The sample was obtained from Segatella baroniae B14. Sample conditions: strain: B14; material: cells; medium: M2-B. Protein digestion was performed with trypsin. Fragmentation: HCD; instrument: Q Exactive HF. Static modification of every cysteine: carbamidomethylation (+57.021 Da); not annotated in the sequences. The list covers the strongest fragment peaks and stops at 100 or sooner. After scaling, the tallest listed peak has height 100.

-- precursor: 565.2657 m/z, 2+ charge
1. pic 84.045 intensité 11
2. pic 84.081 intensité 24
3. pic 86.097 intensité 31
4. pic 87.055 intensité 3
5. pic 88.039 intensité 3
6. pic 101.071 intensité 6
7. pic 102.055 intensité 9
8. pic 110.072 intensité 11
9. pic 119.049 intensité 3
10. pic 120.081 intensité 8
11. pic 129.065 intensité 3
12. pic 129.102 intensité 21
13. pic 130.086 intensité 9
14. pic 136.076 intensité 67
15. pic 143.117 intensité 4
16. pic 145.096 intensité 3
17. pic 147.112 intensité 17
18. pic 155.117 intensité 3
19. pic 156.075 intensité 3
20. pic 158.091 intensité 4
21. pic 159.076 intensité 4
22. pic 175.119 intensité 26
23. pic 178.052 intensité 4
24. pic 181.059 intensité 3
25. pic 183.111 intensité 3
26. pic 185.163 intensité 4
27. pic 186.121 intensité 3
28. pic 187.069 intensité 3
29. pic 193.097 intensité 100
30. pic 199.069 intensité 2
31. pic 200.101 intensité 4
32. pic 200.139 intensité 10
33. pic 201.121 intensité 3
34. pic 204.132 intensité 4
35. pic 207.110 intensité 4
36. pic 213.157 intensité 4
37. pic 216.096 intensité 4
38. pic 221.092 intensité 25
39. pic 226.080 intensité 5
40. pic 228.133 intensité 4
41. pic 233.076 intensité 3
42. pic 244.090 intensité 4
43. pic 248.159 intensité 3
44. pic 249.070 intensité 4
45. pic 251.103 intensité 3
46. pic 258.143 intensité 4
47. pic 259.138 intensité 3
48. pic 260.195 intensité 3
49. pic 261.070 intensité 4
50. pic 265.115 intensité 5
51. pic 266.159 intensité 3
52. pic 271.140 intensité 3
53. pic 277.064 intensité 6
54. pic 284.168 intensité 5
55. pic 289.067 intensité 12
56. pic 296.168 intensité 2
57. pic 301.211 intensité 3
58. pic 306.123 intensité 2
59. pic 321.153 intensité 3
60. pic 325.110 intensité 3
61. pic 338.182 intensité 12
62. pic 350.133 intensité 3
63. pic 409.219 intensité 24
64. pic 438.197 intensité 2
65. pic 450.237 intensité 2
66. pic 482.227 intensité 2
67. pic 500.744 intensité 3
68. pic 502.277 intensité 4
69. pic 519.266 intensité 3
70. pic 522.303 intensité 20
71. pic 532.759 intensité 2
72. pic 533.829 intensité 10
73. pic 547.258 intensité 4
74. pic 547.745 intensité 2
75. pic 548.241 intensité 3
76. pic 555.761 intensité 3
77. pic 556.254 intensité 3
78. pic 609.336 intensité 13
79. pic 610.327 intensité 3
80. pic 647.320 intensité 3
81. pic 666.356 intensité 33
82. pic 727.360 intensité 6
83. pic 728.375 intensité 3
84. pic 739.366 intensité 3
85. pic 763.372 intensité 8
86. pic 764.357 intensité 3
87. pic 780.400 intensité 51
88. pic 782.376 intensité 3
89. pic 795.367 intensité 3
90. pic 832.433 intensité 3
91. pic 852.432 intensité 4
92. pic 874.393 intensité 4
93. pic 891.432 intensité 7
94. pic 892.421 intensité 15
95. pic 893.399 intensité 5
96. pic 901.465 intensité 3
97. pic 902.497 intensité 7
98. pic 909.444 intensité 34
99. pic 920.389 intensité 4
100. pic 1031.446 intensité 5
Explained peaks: immonium E-H2O (84.05), immonium L/I (86.10), immonium N (87.06), immonium E (102.06), immonium Y (136.08), y1-NH3 (158.09), y1 (175.12), internal-SL-H2O (183.11), a2 (193.10), internal-SL (201.12), internal-EN-CO (216.10), b2 (221.09), internal-EN-H2O (226.08), internal-EN (244.09), internal-GSL (258.14), y5-H2O^2 (296.17), y2-NH3 (321.15), y2 (338.18), b3 (350.13), y3 (409.22), y4 (522.30), y5 (609.34), y6 (666.36), y7-NH3 (763.37), y7 (780.40), y8-H2O (891.43), y8-NH3 (892.42), y8 (909.44)
Candidates, best first: {"GYENGSLAYR": 0.99}
Modifications: none
Formula: C49H72N14O17
Explained intensity: 60%
Backbone bonds with an ion: 8 of 9
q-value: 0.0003
Organism: Segatella baroniae
Neutral mass: 1128.517 Da